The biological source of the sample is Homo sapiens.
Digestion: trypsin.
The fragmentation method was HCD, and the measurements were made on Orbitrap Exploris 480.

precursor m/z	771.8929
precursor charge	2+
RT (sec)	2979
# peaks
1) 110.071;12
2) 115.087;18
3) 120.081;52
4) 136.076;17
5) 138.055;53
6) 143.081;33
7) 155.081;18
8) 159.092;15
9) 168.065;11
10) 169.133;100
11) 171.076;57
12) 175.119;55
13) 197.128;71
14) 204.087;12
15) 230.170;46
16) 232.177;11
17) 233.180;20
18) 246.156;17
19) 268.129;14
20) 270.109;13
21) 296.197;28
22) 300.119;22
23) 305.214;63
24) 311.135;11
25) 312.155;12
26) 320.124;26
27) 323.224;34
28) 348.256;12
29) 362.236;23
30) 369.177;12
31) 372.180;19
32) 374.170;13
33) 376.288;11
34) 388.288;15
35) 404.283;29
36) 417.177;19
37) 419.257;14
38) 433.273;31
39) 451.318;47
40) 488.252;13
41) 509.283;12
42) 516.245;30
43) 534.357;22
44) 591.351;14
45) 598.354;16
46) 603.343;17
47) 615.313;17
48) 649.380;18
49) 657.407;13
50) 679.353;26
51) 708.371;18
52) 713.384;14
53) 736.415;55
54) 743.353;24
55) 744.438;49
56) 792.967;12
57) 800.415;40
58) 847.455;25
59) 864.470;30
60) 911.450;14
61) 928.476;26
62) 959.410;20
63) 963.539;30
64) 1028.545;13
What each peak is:
m/z 451.318: y1 +K(+304.21)
m/z 598.354: y2 +M(+15.99)
m/z 713.384: y3 +D
m/z 800.415: y4 +S
m/z 928.476: y5 +Q
m/z 320.124: b3 +FGD
m/z 417.177: b4 +P
m/z 516.245: b5 +V
m/z 615.313: b6 +V
m/z 534.357: y2-CH4SO
m/z 649.380: y3-CH4SO
m/z 736.415: y4-CH4SO
m/z 864.470: y5-CH4SO
m/z 911.450: y5-NH3
m/z 963.539: y6-CH4SO
m/z 488.252: a5
m/z 120.081: immonium F
m/z 305.214: intact tag
Top hit: FGDPVVQSDM(+15.99)K(+304.21) (prob. 99%)
Modified residues: oxidation on M10 and a TMTpro tag on K11; Formula: C61[13C]7H108N14[15N]2O22S; Mass error: -0.5 ppm; Bonds covered: 8 of 10; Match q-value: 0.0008; Protein's organism: Homo sapiens; Measured neutral mass: 1541.771 Da; Residues the ladder does not order: F1-D3